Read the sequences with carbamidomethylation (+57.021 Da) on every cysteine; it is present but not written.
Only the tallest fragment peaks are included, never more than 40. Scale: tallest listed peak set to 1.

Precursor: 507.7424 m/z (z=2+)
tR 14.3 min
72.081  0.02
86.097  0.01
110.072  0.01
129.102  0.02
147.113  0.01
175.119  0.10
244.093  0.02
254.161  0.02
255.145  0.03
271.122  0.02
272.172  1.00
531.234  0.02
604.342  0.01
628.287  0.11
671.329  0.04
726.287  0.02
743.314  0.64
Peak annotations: y1 at 175.12, y2 at 272.17, b3 at 244.09, b5 at 531.23, b6 at 628.29, b7 at 743.31, y2-H2O at 254.16, y2-NH3 at 255.15, b7-NH3 at 726.29
Best match: DGAMRPDPR, 99%
Precursor mass error: -1.0 ppm
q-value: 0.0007
Measured neutral mass: 1013.470 Da
Order not shown by the fragments: D1-A3, M4-R5

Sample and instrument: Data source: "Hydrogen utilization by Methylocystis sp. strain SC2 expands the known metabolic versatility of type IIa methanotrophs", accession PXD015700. The material is from Methylocystis hydrogenophila. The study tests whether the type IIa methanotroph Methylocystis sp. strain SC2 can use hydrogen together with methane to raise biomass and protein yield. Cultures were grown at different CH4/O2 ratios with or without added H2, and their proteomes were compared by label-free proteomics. The sample: strain: SC2; material: cells. The proteins were cleaved with trypsin. Mass spectrometer used: Q Exactive.